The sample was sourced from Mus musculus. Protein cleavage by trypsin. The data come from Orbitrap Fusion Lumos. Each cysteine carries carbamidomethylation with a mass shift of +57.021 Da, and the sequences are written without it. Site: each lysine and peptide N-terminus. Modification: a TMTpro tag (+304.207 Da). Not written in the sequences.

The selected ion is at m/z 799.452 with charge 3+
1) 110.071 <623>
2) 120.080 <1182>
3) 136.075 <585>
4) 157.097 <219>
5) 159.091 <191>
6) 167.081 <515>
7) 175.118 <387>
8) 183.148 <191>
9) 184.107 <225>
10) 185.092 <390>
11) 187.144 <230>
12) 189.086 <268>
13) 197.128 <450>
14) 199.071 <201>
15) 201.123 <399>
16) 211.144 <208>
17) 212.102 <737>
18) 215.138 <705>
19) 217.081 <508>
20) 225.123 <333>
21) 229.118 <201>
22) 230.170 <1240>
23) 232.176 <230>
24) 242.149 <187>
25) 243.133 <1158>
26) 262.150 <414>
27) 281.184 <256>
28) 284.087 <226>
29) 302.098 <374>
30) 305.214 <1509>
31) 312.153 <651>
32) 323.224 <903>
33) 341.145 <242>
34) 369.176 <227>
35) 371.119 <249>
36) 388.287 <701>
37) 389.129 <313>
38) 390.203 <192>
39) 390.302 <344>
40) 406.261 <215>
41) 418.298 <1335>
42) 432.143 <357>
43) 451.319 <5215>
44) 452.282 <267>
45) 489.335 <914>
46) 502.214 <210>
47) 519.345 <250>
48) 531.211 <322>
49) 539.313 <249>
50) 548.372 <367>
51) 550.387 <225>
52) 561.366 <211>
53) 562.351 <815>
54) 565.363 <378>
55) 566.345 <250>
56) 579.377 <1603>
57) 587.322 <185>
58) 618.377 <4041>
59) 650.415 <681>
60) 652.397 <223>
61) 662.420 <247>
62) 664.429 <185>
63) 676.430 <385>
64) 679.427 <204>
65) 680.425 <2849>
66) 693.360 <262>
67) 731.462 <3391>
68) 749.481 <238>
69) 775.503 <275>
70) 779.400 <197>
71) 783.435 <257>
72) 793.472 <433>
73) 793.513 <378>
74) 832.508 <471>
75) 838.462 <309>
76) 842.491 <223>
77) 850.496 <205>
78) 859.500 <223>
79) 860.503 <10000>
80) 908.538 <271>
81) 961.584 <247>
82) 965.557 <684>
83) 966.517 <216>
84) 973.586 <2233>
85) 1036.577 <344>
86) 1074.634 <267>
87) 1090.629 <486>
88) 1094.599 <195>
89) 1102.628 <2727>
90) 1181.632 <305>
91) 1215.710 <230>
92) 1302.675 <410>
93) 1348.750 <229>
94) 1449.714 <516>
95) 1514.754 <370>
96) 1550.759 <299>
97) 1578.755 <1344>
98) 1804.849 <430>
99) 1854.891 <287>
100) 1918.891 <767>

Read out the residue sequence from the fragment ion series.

Precursor record: m/z 799.452 | charge 3+ | neutral mass 2395.334 Da.

Here is the y series, read from the C-terminus and starting from water plus a proton (19.018):
y1 451.319: +432.301 = K(+304.21)
y2 579.377: +128.058 = Q
y3 680.425: +101.048 = T
y4 793.513: +113.088 = L/I
y5 908.538: +115.025 = D
y6 965.557: +57.019 = G
y7 1094.599: +129.042 = E
y8 1181.632: +87.033 = S
Step from the final y ion to the whole peptide (MH+): 1214.71 = a gap, not read here

From the N-terminus, the b series, with one proton (1.007) as its origin:
b1 418.298: +417.291 = L/I with the terminal +304.21
b2 489.335: +71.037 = A
b3 618.377: +129.042 = E
b4 731.462: +113.085 = L/I
b5 860.503: +129.041 = E
b6 973.586: +113.083 = L/I
b7 1102.628: +129.042 = E
b8 1215.710: +113.082 = L/I

The peptide matched here is LAELELELSEGDITQK; its mass is calculated as 2395.334 Da. The mass differences alone cannot distinguish L from I.

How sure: confident
Explained peaks: 451.319 = y1; 579.377 = y2; 680.425 = y3; 793.513 = y4; 908.538 = y5; 965.557 = y6; 1094.599 = y7; 1181.632 = y8; 418.298 = b1; 489.335 = b2; 618.377 = b3; 731.462 = b4; 860.503 = b5; 973.586 = b6; 1102.628 = b7; 1215.710 = b8; 561.366 = y2-H2O; 562.351 = y2-NH3; 662.420 = y3-H2O; 775.503 = y4-H2O; 842.491 = b5-H2O; 390.302 = a1; 832.508 = a5; 1074.634 = a7; 187.144 = int. IT-CO; 189.086 = int. SE-CO; 197.128 = int. IT-H2O; 199.071 = int. SE-H2O; 201.123 = int. LS; 215.138 = int. IT; 217.081 = int. SE; 225.123 = int. EL-H2O; 229.118 = int. DI; 243.133 = int. EL; 284.087 = int. EGD-H2O; 302.098 = int. EGD; 389.129 = int. SEGD; 305.214 = cleaved tag